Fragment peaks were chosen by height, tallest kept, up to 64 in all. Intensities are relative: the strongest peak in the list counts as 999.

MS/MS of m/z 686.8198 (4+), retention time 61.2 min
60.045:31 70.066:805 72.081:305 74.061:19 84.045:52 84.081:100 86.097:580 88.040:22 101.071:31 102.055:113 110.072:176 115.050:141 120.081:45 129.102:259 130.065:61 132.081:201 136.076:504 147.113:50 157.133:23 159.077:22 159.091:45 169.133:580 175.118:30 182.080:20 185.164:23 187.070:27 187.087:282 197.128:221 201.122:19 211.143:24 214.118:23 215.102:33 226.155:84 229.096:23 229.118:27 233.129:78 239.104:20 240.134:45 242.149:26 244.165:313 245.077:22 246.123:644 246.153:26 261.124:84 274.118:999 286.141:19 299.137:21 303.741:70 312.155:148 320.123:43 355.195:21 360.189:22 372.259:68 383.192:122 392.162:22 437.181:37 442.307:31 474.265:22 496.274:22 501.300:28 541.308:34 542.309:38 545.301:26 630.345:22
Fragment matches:
147.11: y1 +K
74.06: y1^2+
244.17: y2 +P
372.26: y3 +K
501.30: y4 +E
630.35: y5 +E
274.12: b2 +SW
437.18: b3 +Y
129.10: y1-18
226.16: y2-18
242.15: y4-18^2+
60.05: a1
246.12: a2
159.08: internal-DA-28
169.13: internal-PV-28
187.07: internal-DA
197.13: internal-PV
201.12: internal-SI
215.10: internal-VD
229.12: internal-ID
233.13: internal-YP-28
245.08: internal-DE
261.12: internal-YP
286.14: internal-VDA
312.16: internal-PVD
355.20: internal-EKP
360.19: internal-YPV
383.19: internal-PVDA
496.27: internal-PVDAI
70.07: Imm-P
72.08: Imm-V
84.05: Imm-E-18
84.08: Imm-K-17
86.10: Imm-L/I
88.04: Imm-D
102.06: Imm-E
110.07: Imm-H
136.08: Imm-Y
159.09: Imm-W
Suggested sequence: SWYPVDAIDESIHEIDDEEEKPK
Estimated probability: 0.90
Elemental formula: C121H178N28O45
Explained intensity: 84%
Bond coverage: 7 of 22
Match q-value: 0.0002
Protein match: Probable DNA-directed RNA polymerase subunit delta (rpoE, A0A3F3GYY6)
Protein positions: 79-101
Observed mass: 2743.250 Da
Residues the ladder does not order: S1-W2, P4-E18

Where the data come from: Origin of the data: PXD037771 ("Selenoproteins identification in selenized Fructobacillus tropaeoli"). Sample origin: Fructobacillus tropaeoli. Sample conditions: strain: CRL 2034; material: cell-free extract; medium: MRSf; time: 24 h growth; extract: size-exclusion chromatography selenium peak fraction, trypsin digest. The protease used was trypsin. Run on Q Exactive HF, fragmented with HCD.